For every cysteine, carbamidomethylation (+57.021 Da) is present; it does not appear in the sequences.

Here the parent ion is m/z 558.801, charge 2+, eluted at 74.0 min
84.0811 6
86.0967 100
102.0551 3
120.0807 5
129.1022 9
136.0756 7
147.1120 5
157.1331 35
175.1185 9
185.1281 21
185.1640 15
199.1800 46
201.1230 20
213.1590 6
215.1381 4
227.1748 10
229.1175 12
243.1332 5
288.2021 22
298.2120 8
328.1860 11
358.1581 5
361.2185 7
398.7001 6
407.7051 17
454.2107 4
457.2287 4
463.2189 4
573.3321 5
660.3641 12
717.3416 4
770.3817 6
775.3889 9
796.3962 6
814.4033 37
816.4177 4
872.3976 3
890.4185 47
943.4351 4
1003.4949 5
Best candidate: LIDDSGLDIR
Posterior probability: 98%
Also possible: none found
Mods: none; Molecular formula: C47H81N13O18; Theoretical neutral mass: 1115.5823 Da; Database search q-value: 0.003; Protein: Ribulose-phosphate 3-epimerase (rpe, A0A944M647); Location: 166-175; Precursor neutral mass: 1115.587 Da; Residues the ladder does not order: G6-D8
Marked peaks: 86.0967 [imm L/I] | 175.1185 [y1] | 199.1800 [a2] | 201.1230 [ID-CO internal] | 227.1748 [b2] | 229.1175 [ID internal] | 288.2021 [y2] | 457.2287 [b4] | 573.3321 [y5] | 660.3641 [y6] | 775.3889 [y7] | 872.3976 [y8-H2O] | 890.4185 [y8] | 1003.4949 [y9]

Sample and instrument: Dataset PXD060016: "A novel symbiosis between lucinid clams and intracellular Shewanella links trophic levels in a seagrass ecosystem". Sample details: organism: Loripes orbiculatus with symbionts (Candidatus Thiodiazotropha taylori, Shewanella sp.); material: gill tissue; setting: intertidal seagrass sediment. The protease used was trypsin. Spectra were acquired by HCD fragmentation; the instrument was Q Exactive HF.